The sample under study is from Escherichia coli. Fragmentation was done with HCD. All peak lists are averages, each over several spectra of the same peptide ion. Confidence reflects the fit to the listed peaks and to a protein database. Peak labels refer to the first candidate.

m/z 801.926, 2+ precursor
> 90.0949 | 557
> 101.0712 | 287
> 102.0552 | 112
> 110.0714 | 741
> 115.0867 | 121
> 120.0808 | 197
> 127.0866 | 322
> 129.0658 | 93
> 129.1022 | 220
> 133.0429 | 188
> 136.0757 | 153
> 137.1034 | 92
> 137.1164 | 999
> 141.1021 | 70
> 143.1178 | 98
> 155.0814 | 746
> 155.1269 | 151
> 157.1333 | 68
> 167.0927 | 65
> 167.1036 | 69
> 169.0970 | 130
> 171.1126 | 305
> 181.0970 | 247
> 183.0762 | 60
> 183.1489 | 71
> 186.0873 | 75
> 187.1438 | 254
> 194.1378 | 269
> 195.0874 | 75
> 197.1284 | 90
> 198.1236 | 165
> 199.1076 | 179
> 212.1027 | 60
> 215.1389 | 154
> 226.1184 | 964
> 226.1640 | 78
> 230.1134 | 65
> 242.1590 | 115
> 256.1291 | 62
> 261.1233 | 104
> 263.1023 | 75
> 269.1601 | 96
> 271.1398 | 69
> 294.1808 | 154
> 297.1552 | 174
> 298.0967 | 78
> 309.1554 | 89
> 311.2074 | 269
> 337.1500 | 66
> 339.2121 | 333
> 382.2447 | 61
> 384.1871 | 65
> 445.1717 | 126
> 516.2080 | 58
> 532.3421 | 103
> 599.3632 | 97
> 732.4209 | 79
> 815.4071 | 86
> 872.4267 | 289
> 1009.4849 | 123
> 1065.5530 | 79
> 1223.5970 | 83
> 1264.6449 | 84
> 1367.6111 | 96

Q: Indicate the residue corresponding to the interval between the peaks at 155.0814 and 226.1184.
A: Spacing 71.0370 -> alanine (A), residue mass 71.0371.

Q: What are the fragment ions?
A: 155.13 (y1), 242.16 (y2), 532.34 (y5), 732.42 (y7), 1065.55 (y10), 155.08 (b2), 226.12 (b3), 1264.64 (b13), 137.12 (y1-H2O), 127.09 (a2), 198.12 (a3), 271.14 (int(AQA)), 101.07 (imm(Q)), 102.06 (imm(E)), 120.08 (imm(F))

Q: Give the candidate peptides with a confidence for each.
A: GPAIAQAFDAEGK(+8)PSK(+8) (confidence 0.99)

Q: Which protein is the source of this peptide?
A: Glycine--tRNA ligase beta subunit (glyS, P00961), residues 74 to 89.

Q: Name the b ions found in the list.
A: b2, b3 and b13.

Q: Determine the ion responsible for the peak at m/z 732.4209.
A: Peak at m/z 732.4209, assigned y7: the last 7 residues (AEGKPSK), charge 1+.